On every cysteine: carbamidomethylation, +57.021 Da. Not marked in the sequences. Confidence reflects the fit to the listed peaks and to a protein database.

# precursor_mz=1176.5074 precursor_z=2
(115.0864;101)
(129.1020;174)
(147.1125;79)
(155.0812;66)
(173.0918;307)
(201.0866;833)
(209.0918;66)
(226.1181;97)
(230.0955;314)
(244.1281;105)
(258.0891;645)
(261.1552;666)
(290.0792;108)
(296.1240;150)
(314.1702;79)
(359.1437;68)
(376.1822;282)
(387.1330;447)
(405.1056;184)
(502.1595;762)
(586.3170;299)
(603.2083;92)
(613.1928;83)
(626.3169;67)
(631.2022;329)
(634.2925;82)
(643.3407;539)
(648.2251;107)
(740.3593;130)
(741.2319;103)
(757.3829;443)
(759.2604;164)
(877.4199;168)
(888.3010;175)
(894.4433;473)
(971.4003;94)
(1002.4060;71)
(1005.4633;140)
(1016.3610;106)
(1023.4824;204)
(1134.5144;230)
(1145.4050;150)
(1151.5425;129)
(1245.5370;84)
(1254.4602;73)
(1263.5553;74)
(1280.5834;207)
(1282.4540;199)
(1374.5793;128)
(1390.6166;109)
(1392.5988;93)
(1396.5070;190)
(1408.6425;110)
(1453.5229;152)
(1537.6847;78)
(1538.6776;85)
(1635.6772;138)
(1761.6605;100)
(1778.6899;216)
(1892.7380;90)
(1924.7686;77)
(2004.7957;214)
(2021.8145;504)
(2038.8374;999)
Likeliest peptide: AEIPCEDEQEQEHNGPLDNK
ID confidence: 0.99
Elemental formula: C95H146N28O40S | Theoretical neutral mass: 2350.9972 Da | Error: +1.3 ppm | Intensity explained: 77% | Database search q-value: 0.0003 | Order not fixed by the main ion series: A1-E2, C5-D7, P16-L17
Peak annotations:
129.1020 y1-H2O
147.1125 y1
155.0812 int GP
173.0918 a2
201.0866 b2
230.0955 int PC-CO
244.1281 y2-NH3
258.0891 int PC
261.1552 y2
290.0792 int CE
314.1702 b3
376.1822 y3
387.1330 int PCE
405.1056 int CED
502.1595 int PCED
586.3170 y5
626.3169 y6-NH3
631.2022 int PCEDE
643.3407 y6
740.3593 y7-NH3
757.3829 y7
759.2604 int PCEDEQ
877.4199 y8-NH3
894.4433 y8
971.4003 y16++
1023.4824 y9
1134.5144 y10-NH3
1151.5425 y10
1263.5553 y11-NH3
1280.5834 y11
1408.6425 y12
1537.6847 y13
1538.6776 y13 M+1
1635.6772 y14-NH3
1924.7686 y16-NH3
2021.8145 y17-NH3
2038.8374 y17

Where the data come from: Cleaved with trypsin. Acquired on Orbitrap Fusion Lumos.